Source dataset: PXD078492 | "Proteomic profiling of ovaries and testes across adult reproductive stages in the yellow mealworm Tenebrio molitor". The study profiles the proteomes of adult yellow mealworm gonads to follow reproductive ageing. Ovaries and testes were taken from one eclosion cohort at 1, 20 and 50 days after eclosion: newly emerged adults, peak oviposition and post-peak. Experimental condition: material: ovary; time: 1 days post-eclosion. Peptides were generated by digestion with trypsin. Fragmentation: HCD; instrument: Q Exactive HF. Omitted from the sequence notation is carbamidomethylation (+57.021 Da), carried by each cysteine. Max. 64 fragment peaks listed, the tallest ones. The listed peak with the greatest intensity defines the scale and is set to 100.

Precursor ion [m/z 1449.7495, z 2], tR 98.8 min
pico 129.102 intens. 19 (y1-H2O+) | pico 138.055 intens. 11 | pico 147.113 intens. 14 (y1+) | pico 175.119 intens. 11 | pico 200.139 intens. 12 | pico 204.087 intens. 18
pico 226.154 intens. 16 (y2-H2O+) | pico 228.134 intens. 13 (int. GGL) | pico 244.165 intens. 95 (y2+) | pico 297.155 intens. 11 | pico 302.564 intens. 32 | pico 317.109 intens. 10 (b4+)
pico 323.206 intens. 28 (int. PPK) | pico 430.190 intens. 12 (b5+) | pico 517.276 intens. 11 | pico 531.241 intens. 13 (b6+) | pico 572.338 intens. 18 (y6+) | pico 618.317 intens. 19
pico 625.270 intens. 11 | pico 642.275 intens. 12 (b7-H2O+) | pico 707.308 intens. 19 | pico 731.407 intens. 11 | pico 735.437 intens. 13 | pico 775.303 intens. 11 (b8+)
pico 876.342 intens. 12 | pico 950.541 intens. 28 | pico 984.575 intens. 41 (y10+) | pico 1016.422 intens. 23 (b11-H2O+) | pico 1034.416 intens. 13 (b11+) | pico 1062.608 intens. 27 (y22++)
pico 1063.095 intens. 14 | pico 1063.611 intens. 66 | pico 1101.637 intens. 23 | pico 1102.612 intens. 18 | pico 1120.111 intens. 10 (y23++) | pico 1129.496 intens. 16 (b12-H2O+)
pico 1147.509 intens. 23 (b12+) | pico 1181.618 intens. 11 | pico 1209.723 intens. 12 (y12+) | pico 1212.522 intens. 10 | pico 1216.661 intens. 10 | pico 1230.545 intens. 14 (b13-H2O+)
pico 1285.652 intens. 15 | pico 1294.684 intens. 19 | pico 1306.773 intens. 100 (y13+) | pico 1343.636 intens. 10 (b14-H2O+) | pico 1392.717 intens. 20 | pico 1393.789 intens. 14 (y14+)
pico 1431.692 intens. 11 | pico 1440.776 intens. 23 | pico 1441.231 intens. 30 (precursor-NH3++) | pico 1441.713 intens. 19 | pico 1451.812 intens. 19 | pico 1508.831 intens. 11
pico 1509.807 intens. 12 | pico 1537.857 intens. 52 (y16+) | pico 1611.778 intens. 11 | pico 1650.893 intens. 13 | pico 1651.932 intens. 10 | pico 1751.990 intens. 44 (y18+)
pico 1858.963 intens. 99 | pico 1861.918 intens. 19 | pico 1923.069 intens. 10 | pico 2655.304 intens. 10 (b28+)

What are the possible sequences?
DSGGLTEDTTGITISGSPPKPTTISGAIPK (confidence 99%)